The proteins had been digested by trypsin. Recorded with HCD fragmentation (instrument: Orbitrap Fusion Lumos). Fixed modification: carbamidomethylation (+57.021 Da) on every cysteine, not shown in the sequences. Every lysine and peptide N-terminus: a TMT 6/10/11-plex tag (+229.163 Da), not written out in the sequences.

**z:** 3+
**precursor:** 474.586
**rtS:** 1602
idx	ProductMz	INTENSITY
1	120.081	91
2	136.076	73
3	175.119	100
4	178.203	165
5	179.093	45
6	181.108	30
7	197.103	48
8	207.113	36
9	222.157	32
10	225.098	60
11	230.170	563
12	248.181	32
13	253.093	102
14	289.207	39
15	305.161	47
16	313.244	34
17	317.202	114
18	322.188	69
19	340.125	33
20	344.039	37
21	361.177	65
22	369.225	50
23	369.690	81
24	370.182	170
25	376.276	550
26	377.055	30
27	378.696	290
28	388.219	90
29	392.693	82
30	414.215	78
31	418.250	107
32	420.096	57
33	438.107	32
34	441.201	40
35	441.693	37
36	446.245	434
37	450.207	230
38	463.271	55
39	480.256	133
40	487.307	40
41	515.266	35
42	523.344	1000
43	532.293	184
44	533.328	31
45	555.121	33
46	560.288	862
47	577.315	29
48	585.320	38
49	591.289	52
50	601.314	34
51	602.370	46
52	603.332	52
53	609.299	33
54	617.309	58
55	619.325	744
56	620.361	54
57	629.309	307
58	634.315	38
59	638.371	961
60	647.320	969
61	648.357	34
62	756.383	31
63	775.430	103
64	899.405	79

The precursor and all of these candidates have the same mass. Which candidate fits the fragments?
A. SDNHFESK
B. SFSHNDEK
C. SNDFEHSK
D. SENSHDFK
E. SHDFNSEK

D; SENSHDFK. A count of matched b and y ions gives 2 for A, 2 for B, 2 for C, 12 for D and 2 for E.

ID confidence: firm, 99%
What each peak is:
523.344  y2
647.320  b4
638.371  y3
560.288  b3
619.325  a4
230.170  cleaved tag
376.276  y1
446.245  b2
629.309  b4-H2O
450.207  b6²⁺
532.293  a3
317.202  b1
418.250  a2
775.430  y4
253.093  HD internal
120.081  imm. F
388.219  y4²⁺
392.693  b5²⁺
899.405  b6
225.098  SH internal
620.361  y3-H2O
197.103  SH-CO internal
441.201  b6-H2O²⁺
289.207  a1
441.693  b6-NH3²⁺
340.125  SHD internal